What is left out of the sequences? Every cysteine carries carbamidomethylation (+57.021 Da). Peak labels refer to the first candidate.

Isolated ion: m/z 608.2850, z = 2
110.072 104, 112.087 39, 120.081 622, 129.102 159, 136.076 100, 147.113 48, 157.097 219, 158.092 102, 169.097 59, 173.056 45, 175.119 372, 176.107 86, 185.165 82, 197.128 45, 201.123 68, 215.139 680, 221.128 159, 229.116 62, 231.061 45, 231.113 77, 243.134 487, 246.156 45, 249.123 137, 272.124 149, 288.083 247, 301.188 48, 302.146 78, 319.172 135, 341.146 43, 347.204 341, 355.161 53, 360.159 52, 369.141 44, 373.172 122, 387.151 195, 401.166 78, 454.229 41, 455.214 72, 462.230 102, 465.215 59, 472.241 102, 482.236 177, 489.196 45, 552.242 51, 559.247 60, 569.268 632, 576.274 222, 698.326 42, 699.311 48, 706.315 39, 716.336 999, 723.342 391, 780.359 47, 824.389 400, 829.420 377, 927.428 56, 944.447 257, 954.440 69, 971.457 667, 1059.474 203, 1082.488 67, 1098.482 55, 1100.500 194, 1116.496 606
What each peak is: y1+ +R at 175.12, y3+ +GS at 319.17, y4+ +Y at 482.24, y5+ +S at 569.27, y6+ +F at 716.34, y7+ +L at 829.42, y8+ +D at 944.45, y9+ +D at 1059.47, y10+ +G at 1116.50, b2+ +VG at 157.10, b3+ +D at 272.12, b4+ +D at 387.15, y1-NH3+ at 158.09, y3-NH3+ at 302.15, y5-NH3+ at 552.24, y6-H2O+ at 698.33, y6-NH3+ at 699.31, y8-NH3+ at 927.43, y10-H2O+ at 1098.48, b4-H2O+ at 369.14, a2+ at 129.10, int. GD at 173.06, int. DL-CO at 201.12, int. DL at 229.12, int. DD at 231.06, int. GDD at 288.08, int. GDDL at 401.17, imm R-NH3 at 112.09, imm F at 120.08, imm Y at 136.08
ID: VGDDLFSYGSR - almost certain
Elemental formula: C53H78N14O19
Calculated monoisotopic mass: 1214.5568 Da
Error: -1.1 ppm
Bonds covered: 9 of 10
Precursor neutral mass: 1214.555 Da
Order taken from the database: G9-S10

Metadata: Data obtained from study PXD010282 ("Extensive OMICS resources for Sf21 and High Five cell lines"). Organisms in this study: Spodoptera frugiperda and Trichoplusia ni. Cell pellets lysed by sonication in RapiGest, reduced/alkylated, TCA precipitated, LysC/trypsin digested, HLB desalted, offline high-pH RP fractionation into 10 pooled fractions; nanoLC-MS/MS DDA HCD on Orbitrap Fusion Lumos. Sample details: strain: Sf21; material: cells; extract: tryptic peptides, high pH reversed-phase prefractionated; method: MaxQuant Andromeda peak list, HCD FTMS. The digest was prepared with trypsin. Peaks come from MaxQuant's processed lists, in which most multiply charged fragments are given as 1+.